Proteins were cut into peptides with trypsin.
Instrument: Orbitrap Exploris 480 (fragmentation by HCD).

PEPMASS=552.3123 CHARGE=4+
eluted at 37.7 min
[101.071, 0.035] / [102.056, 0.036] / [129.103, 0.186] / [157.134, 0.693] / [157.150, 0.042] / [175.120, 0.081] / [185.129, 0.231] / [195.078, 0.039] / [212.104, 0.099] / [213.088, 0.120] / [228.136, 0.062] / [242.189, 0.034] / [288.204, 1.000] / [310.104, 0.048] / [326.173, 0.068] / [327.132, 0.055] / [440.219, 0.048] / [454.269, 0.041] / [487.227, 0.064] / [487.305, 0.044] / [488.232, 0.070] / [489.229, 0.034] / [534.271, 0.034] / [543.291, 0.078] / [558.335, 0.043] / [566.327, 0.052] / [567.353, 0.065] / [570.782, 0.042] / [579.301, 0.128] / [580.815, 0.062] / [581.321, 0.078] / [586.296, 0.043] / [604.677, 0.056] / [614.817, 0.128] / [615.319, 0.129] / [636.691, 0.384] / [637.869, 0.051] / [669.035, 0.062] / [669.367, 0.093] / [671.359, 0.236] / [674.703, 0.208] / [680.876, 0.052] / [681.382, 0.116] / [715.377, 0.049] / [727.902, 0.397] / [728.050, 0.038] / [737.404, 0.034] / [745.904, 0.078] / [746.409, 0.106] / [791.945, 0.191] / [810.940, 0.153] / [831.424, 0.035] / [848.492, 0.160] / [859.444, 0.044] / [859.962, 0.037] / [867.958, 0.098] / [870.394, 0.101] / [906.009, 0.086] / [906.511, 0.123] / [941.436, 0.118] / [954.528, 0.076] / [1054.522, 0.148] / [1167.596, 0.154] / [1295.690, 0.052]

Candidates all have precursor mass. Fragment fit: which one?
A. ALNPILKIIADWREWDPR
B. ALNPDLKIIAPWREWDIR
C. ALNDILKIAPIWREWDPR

B; ALNPDLKIIAPWREWDIR.

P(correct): 99%
Annotation: immonium E at 102.056, a2 at 157.134, y1 at 175.120, b2 at 185.129, internal-NP at 212.104, internal-PD at 213.088, internal-LN at 228.136, internal-LK at 242.189, y2 at 288.204, internal-PDL at 326.173, internal-NPD at 327.132, internal-PDLK at 454.269, internal-PDLKI at 567.353, y8-NH3^2+ at 570.782, y8^2+ at 579.301, y9^2+ at 614.817, y9^2+ 13C at 615.319, y15^3+ at 636.691, y10^2+ at 671.359, y16^3+ at 674.703, y11^2+ at 727.902, y12^2+ at 791.945, y13^2+ at 848.492, internal-PWREWD at 870.394, y14^2+ at 906.009, y14^2+ 13C at 906.511, y15^2+ at 954.528